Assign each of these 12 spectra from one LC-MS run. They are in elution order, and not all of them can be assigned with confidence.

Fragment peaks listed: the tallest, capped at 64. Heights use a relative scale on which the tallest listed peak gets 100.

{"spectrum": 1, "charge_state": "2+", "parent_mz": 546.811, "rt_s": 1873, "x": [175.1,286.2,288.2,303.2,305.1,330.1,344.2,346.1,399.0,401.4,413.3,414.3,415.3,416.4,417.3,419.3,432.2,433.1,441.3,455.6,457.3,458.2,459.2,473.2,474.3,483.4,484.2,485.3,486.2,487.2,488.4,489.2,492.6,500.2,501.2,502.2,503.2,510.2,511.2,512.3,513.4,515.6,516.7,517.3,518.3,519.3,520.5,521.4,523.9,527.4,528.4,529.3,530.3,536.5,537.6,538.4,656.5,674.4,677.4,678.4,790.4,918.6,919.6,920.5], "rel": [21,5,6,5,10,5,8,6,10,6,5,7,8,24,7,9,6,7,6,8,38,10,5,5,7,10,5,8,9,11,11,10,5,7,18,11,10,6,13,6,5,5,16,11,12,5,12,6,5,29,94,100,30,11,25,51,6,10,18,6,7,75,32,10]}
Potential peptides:
1. LGENM(+15.99)ILKR at M+3 | confident, 98%
Modifications: oxidation on M5
Intensity explained: 28%
Residues whose order the peaks leave open: L1-G2
Explained peaks:
ion	m/z
y1	175.1
y2	303.2
y3	416.4
y4	529.3
y6	790.4
y7	919.6
b4	414.3
b6	674.4
y2-NH3	286.2
parent-H2O++	536.5
y3 isotope	417.3
y4 isotope	530.3
y7 isotope	920.5

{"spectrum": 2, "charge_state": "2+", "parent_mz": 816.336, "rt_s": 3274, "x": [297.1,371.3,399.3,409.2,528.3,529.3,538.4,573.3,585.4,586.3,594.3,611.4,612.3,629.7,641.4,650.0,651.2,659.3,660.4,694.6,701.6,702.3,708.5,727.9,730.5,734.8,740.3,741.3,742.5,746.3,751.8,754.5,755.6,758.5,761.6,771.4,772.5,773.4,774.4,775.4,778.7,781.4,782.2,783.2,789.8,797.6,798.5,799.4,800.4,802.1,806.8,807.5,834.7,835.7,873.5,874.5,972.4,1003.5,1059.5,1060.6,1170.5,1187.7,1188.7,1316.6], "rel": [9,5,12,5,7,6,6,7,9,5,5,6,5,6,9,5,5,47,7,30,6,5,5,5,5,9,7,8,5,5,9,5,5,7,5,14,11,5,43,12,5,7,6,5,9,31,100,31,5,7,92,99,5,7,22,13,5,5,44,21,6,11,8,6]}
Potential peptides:
1. ENAEQGEVDMESHR at M+1 | leaning, 75%
2. EN(+0.98)AEQGEVDMESHR | doubtful, 10%
Explained peaks (best match):
ion	m/z
y3	399.3
y4	528.3
y5	659.3
y6	774.4
y7	873.5
y9	1059.5
y10	1187.7
y10++	594.3
y11	1316.6
y12++	694.6
y13++	751.8
b9	972.4
y5-H2O	641.4
y10-NH3	1170.5
y10-H2O++	585.4
b3-H2O	297.1
b6-H2O	611.4
b7-H2O	740.3
b7-NH3	741.3
parent-H2O++	806.8
y5 isotope	660.4
y6 isotope	775.4
y7 isotope	874.5
y9 isotope	1060.6
y10 isotope	1188.7

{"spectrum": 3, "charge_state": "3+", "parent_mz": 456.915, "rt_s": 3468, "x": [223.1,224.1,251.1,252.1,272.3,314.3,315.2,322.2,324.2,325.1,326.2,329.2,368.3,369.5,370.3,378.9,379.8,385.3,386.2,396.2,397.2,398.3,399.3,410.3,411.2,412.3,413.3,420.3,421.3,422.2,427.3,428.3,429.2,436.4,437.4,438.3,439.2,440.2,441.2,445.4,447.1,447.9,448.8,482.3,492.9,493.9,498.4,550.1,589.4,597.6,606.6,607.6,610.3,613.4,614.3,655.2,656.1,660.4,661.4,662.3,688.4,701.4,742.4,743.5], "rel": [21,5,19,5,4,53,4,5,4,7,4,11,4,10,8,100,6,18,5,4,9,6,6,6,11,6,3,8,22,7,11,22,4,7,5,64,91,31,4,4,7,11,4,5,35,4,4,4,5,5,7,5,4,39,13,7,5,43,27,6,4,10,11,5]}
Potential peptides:
1. RLDIN(+0.98)EGAARPR | confident, 99%
Modifications: deamidation on N5
Intensity explained: 37%
Residues whose order the peaks leave open: R1-D3, G7-A9, P11-R12
Explained peaks:
ion	m/z
y2	272.3
y3	428.3
y6++	314.3
y7++	378.9
y9++	492.9
y9+++	329.2
b3	385.3
b4	498.4
b5	613.4
b6	742.4
y3-NH3	411.2
b3 isotope	386.2
y3 isotope	429.2
b5 isotope	614.3
b6 isotope	743.5

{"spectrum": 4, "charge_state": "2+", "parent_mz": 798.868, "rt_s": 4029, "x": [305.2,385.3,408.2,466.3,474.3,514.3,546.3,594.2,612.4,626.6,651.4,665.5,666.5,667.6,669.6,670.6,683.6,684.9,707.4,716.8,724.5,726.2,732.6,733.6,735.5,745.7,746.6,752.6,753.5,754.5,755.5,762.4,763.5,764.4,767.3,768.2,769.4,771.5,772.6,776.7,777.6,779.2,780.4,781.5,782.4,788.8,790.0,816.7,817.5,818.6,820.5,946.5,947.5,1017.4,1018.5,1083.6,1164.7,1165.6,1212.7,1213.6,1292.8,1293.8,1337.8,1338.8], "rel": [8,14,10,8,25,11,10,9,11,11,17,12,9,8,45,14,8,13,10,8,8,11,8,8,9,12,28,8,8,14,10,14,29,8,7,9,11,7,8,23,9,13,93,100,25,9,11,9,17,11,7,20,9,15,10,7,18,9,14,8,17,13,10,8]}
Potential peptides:
1. RLDEC(+71.04)EEAFQGTK | leaning, 75%
2. another sequence or form | doubtful, 25%
Explained peaks:
ion	m/z
y3	305.2
y6	651.4
y7	780.4
y9	1083.6
y10	1212.7
b3	385.3
b4	514.3
b6	817.5
b7	946.5
b8	1017.4
b9	1164.7
b10	1292.8
y7-H2O	762.4
y7-NH3	763.5
parent-H2O++	790.0
y7-NH3 isotope	764.4
b6 isotope	818.6
b7 isotope	947.5
b8 isotope	1018.5
b9 isotope	1165.6
y10 isotope	1213.6
b10 isotope	1293.8

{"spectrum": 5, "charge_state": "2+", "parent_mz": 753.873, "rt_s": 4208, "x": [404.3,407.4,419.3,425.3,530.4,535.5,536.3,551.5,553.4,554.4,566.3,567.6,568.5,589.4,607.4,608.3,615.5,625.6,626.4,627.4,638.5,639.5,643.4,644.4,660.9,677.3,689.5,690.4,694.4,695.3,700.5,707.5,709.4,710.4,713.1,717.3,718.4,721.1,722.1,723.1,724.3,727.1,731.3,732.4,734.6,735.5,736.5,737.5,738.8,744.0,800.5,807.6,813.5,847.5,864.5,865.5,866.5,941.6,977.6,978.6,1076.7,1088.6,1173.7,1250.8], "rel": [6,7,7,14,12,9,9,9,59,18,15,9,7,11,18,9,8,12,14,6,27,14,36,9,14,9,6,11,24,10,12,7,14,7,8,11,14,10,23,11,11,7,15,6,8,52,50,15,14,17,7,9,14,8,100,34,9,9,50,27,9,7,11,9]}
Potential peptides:
1. AGQC(+71.04)VIGLQM(+15.99)GTNK | fairly confident, 90%
Modifications: propionamide on C4 and oxidation on M10
Intensity explained: 44%
Residues whose order the peaks leave open: G2-Q3, G11-K14
Explained peaks:
ion	m/z
y4	419.3
y5	566.3
y6	694.4
y7	807.6
y7++	404.3
y8	864.5
y9	977.6
y10	1076.7
y11	1250.8
y13++	718.4
b5	530.4
b6	643.4
b7	700.5
b8	813.5
b9	941.6
b10	1088.6
y6-NH3	677.3
y8-NH3	847.5
b6-NH3	626.4
b6-NH3 isotope	627.4
b6 isotope	644.4
y6 isotope	695.3
y8 isotope	865.5
y9 isotope	978.6

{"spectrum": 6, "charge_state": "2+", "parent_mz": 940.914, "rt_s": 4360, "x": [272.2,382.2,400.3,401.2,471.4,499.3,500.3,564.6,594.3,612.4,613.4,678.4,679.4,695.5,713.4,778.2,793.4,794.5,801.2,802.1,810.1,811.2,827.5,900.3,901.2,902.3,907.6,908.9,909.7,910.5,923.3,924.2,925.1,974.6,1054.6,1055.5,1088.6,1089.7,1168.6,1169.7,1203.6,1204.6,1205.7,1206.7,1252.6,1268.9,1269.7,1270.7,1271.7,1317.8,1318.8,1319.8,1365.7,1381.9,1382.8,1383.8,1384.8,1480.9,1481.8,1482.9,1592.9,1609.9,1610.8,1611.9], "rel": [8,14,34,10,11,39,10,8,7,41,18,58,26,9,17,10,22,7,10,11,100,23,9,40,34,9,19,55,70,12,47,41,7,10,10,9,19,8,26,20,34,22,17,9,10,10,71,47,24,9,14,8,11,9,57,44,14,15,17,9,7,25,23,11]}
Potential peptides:
1. FDHVITNM(+15.99)NN(+0.98)NYEPR | fairly confident, 90%
2. FDHVITNM(+15.99)NNN(+0.98)YEPR | doubtful, 5%
Same sequence; the site is what is uncertain.
Modifications: oxidation on M8 and deamidation on N10
Intensity explained: 65%
Residues whose order the peaks leave open: F1-D2, P14-R15
Explained peaks (best match):
ion	m/z
y2	272.2
y4	564.6
y5	678.4
y6	793.4
y7	907.6
y8	1054.6
y9	1168.6
y10	1269.7
y11	1382.8
y12	1481.8
y13++	810.1
b3	400.3
b4	499.3
b5	612.4
b6	713.4
b7	827.5
b8	974.6
b9	1088.6
b10	1203.6
b11	1317.8
b12	1480.9
b13	1609.9
y10-NH3	1252.6
y11-NH3	1365.7
b3-H2O	382.2
b5-H2O	594.3
b6-H2O	695.5
b13-NH3	1592.9
a4	471.4
b4 isotope	500.3
b5 isotope	613.4
y5 isotope	679.4
y6 isotope	794.5
b9 isotope	1089.7
y9 isotope	1169.7
b10 isotope	1204.6
y10 isotope	1270.7
y11 isotope	1383.8
y12 isotope	1482.9
b13 isotope	1610.8

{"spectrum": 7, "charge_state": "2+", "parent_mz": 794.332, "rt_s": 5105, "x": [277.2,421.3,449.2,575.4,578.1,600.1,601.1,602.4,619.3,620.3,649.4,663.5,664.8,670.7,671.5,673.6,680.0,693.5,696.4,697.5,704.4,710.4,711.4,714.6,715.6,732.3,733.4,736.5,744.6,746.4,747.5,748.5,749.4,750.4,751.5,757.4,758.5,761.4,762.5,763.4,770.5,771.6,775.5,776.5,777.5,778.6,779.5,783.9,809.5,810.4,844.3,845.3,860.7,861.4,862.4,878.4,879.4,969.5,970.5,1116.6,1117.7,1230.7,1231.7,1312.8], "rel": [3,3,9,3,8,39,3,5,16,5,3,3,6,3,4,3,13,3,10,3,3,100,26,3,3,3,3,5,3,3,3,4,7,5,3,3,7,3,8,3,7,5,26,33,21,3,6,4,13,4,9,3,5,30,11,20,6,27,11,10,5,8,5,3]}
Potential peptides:
1. DNQNFC(+57.02)VPC(+71.04)YEK | leaning, 70%
2. another sequence or form | doubtful, 30%
Explained peaks:
ion	m/z
y5	710.4
y6	809.5
y7	969.5
y8	1116.6
y9	1230.7
y10++	680.0
b5	619.3
b6	779.5
b7	878.4
y3-H2O	421.3
b5-NH3	602.4
b6-H2O	761.4
b6-NH3	762.5
b7-NH3	861.4
b5 isotope	620.3
y5 isotope	711.4
b6-NH3 isotope	763.4
y6 isotope	810.4
b7-NH3 isotope	862.4
b7 isotope	879.4
y7 isotope	970.5
y8 isotope	1117.7
y9 isotope	1231.7

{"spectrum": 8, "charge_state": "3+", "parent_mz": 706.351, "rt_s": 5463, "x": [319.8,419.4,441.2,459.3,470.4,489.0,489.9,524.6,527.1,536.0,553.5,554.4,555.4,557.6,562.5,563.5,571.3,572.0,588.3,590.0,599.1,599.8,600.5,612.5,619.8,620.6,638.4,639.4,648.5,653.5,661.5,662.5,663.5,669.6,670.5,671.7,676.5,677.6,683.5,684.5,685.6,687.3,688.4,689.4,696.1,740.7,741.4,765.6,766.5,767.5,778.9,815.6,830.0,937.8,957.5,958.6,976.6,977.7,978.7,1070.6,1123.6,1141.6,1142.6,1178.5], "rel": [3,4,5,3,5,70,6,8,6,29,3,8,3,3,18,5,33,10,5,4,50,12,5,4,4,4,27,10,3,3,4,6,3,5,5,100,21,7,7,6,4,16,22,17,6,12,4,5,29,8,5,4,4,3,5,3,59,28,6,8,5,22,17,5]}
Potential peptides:
1. EEAEESGPQLAPLGAPAPEPK | fairly confident, 90%
Modifications: none
Intensity explained: 53%
Residues whose order the peaks leave open: E1-E4, S6-Q9, G14-A15, P16-A17, P18-K21
Explained peaks:
ion	m/z
y4	470.4
y6	638.4
y6++	319.8
y8	766.5
y10	976.6
y10++	489.0
y11++	524.6
y16++	765.6
y17++	830.0
b4	459.3
b5	588.3
b9	957.5
b10	1070.6
b10++	536.0
b11	1141.6
b11++	571.3
b12++	619.8
b13++	676.5
b15++	740.7
b11-H2O++	562.5
y6 isotope	639.4
y8 isotope	767.5
y10 isotope	977.7
b11 isotope	1142.6

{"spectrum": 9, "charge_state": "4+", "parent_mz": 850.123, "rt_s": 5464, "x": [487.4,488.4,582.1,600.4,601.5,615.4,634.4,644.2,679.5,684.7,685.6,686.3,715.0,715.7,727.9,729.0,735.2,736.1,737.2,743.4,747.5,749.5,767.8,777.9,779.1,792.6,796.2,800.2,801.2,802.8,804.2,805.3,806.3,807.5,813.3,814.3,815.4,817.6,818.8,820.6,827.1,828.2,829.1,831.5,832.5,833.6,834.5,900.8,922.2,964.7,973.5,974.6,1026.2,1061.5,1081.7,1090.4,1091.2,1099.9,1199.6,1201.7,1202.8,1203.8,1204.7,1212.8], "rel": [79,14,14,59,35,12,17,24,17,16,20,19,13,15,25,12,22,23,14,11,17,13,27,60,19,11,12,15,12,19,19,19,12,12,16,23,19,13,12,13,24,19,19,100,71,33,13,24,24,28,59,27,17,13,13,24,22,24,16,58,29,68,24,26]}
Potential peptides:
1. ASDPDEAGGPEGSEAVQSGTPEEPEPELEAEASK at M+1 | fairly confident, 85%
2. another sequence or form | doubtful, 15%
Modifications: none
Intensity explained: 32%
Residues whose order the peaks leave open: A1-E6, P10-V16, Q17-T20, P21-E23, P24-E25, P26-E27, E29-K34
Explained peaks:
ion	m/z
y6	634.4
y7	747.5
y9	973.5
y9++	487.4
y11	1199.6
y11++	600.4
y14++	777.9
y18++	964.7
b6	615.4
b7	686.3
b8	743.4
b9	800.2
b25++	1212.8
b25-H2O++	1203.8
y9 isotope	974.6

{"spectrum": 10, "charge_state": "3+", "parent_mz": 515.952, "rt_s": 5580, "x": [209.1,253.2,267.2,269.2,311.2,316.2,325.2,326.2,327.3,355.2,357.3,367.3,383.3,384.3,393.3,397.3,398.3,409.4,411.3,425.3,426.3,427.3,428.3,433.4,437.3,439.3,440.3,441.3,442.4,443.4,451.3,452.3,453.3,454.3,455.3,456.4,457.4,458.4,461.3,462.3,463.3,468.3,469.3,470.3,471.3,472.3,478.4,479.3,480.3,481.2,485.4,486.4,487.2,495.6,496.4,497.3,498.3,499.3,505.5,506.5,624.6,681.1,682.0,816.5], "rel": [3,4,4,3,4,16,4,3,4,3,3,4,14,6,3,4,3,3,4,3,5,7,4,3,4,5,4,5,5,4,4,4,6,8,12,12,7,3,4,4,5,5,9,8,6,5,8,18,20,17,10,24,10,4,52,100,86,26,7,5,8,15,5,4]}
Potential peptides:
1. SPLTRPLFISEER at M+1 | doubtful, 35%
2. another sequence or form | leaning, 65%
Explained peaks:
ion	m/z
y10++	624.6
y11++	681.1
y11+++	454.3
b7++ or y9+++	383.3

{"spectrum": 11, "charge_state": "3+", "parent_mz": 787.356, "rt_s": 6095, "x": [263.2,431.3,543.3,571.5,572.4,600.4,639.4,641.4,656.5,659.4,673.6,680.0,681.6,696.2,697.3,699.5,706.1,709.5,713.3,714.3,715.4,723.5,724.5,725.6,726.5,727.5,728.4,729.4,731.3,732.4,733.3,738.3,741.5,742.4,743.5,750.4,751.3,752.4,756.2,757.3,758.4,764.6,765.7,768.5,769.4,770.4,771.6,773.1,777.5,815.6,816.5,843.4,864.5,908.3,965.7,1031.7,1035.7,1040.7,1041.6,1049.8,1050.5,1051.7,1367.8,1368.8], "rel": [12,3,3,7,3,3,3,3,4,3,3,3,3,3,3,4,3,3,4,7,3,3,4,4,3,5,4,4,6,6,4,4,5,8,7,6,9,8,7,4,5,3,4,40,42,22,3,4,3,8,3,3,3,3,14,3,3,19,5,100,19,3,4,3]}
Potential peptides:
1. EN(+0.98)GSDNLPSSAGSGDKPLSDPAPF | leaning, 70%
2. ENGSDN(+0.98)LPSSAGSGDKPLSDPAPF | doubtful, 10%
3. another sequence or form | doubtful, 20%
Same sequence; the site is what is uncertain.
Explained peaks (best match):
ion	m/z
y2	263.2
y4	431.3
y8	843.4
y14++	680.0
y15++	723.5
y17++	815.6
b7	731.3
b18++	864.5
b20++	965.7
b22++	1049.8
b7-H2O	713.3
b22-H2O++	1040.7

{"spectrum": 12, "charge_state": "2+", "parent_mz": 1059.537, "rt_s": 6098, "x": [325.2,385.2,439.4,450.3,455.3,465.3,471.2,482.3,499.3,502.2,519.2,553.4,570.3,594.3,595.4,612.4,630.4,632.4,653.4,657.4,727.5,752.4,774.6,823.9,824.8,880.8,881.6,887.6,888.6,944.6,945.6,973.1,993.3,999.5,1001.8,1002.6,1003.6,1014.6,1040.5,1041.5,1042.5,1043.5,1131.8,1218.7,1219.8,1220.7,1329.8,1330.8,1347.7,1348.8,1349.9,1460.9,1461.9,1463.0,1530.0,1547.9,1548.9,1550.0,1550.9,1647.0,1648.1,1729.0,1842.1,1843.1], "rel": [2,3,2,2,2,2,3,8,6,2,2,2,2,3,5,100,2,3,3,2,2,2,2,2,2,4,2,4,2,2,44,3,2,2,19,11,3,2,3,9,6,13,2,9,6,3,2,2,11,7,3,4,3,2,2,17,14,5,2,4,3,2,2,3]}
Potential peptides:
1. DGGQLVSIESEDEQKLIEK at M+1 | confident, 99%
Modifications: none
Intensity explained: 61%
Residues whose order the peaks leave open: G3-Q4, E13-L16, E18-K19
Explained peaks:
ion	m/z
y7	887.6
y8	1002.6
y9	1131.8
y10	1218.7
y11	1347.7
y12	1460.9
y13	1547.9
y14	1647.0
y15++	880.8
y17++	973.1
y18++	1001.8
b5	471.2
b6	570.3
b7	657.4
b16	1729.0
b17	1842.1
y5-H2O	612.4
y11-H2O	1329.8
b6-NH3	553.4
y7 isotope	888.6
y8 isotope	1003.6
y10 isotope	1219.8
y11 isotope	1348.8
y12 isotope	1461.9
y13 isotope	1548.9
y14 isotope	1648.1
b17 isotope	1843.1

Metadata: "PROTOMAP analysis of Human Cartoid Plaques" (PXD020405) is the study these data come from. organism=Homo sapiens. Sample details: material: carotid atherosclerotic plaque tissue; clinical group: carotid atherosclerosis; method: SDS-PAGE in-gel tryptic digest, label-free LC-MS/MS; fraction: gel band 17. The protease used was trypsin. Fragmentation mode: CID. Low-resolution MS/MS; allow 0.5 m/z on fragment masses.